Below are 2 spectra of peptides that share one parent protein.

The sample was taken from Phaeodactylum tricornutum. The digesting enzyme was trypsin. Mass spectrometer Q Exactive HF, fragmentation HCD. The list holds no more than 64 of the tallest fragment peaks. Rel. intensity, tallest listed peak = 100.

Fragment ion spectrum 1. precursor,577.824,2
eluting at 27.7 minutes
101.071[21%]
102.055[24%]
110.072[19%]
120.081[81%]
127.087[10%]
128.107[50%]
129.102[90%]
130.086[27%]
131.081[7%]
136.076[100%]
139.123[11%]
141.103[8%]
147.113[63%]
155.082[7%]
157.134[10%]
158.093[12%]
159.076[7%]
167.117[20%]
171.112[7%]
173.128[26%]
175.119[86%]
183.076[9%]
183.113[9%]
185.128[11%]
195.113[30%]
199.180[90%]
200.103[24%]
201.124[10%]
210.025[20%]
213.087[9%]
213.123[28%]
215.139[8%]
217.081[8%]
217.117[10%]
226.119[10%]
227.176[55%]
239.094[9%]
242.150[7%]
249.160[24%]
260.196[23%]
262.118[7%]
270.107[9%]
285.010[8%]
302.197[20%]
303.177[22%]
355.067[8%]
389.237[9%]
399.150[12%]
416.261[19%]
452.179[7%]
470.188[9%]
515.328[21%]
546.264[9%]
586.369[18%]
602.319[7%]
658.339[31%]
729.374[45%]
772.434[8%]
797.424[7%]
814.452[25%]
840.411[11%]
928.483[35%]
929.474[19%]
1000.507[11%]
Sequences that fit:
1. ILAQAGPDEIK | firm, 99%
Ions assigned:
- immonium Q, 101.071
- immonium E, 102.055
- y1-H2O, 129.102
- y1-NH3, 130.086
- y1, 147.113
- a2, 199.180
- int AGP, 226.119
- b2, 227.176
- y2, 260.196
- int GPD, 270.107
- y3, 389.237
- int GPDE, 399.150
- y6, 658.339
- y7, 729.374
- y8-NH3, 840.411
- y9, 928.483

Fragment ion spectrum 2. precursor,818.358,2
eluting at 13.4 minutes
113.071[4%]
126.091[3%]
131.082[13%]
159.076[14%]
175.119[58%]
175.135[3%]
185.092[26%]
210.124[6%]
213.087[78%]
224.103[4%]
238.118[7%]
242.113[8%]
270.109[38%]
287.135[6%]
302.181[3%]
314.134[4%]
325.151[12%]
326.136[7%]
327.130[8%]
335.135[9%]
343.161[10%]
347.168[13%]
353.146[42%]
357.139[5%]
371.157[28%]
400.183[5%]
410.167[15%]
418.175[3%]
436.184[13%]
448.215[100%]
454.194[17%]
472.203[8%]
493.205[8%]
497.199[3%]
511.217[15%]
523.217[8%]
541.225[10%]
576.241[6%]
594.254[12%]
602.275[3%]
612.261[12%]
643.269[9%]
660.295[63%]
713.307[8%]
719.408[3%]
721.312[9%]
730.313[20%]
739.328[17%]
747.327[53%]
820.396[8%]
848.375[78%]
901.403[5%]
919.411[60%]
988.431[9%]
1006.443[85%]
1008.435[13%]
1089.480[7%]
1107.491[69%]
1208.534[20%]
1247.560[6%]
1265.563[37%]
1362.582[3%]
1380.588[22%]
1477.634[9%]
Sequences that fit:
1. GTPDGTTSATSPDTGDR | firm, 99%
Ions assigned:
- a2, 131.082
- b2, 159.076
- y1, 175.119
- int SP, 185.092
- int PD, 213.087
- b3-H2O, 238.118
- int PDG, 270.109
- int TPD, 314.134
- a4, 343.161
- y3, 347.168
- b4-H2O, 353.146
- b4, 371.157
- b5-H2O, 410.167
- y4, 448.215
- int PDGTT, 472.203
- b6-H2O, 511.217
- b7-H2O, 612.261
- y6-NH3, 643.269
- y6, 660.295
- y15++, 739.328
- y7, 747.327
- y8, 848.375
- y9-H2O, 901.403
- y9, 919.411
- y10-H2O, 988.431
- y10, 1006.443
- y11-H2O, 1089.480
- y11, 1107.491
- y12, 1208.534
- y13-H2O, 1247.560
- y13, 1265.563
- y14-H2O, 1362.582
- y14, 1380.588
- y15, 1477.634

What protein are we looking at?
Dihydrolipoamide acetyltransferase component of pyruvate dehydrogenase complex (DHLTA_1, B7FP61).

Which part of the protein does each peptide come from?
ILAQAGPDEIK (109-119), GTPDGTTSATSPDTGDR (175-191).

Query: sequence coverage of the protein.
Coverage by residue: 28 of 492 (6%).